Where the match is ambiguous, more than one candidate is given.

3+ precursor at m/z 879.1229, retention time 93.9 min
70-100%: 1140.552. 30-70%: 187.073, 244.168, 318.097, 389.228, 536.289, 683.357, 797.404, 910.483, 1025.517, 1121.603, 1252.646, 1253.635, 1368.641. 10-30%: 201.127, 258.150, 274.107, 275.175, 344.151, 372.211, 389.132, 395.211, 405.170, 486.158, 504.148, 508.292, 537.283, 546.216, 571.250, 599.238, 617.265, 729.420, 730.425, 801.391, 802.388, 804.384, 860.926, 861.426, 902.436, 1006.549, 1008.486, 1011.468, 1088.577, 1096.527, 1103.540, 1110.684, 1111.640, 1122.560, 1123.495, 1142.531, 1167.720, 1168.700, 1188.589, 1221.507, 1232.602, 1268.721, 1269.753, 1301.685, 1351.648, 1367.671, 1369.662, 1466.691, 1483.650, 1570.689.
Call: LSGHLLSASDDHTIC(+57.02)LWDISAVPK
ID confidence: good
Other possibilities: none close
Molecular formula: C116H183N31O37S; Calculated mass: 2634.3112 Da; Mass error: +13.5 ppm; Matched intensity: 18%; Backbone bonds with an ion: 12 of 23; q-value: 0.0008; Precursor neutral mass: 2634.347 Da; Residues the ladder does not order: L1-S2, L6-D11, H12-T13, I19-V22, P23-K24
Matched peaks: 201.13 is b2, 244.17 is y2, 258.15 is b3, 395.21 is b4, 508.29 is b5, 729.42 is y7, 804.38 is b15^2, 860.93 is b16^2, 861.43 is b16^2 iso1, 1011.47 is b18^2, 1096.53 is b11, 1188.59 is y10, 1252.65 is y23-H2O^2, 1301.69 is y11

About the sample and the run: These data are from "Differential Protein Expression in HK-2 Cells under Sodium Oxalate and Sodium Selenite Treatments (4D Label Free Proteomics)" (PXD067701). The biological material was derived from Homo sapiens. Recorded for this sample: strain: HK-2; material: cells; treatment: sodium oxalate. Proteolysis was carried out with trypsin. The instrument in this experiment was Q Exactive; ions were fragmented by HCD.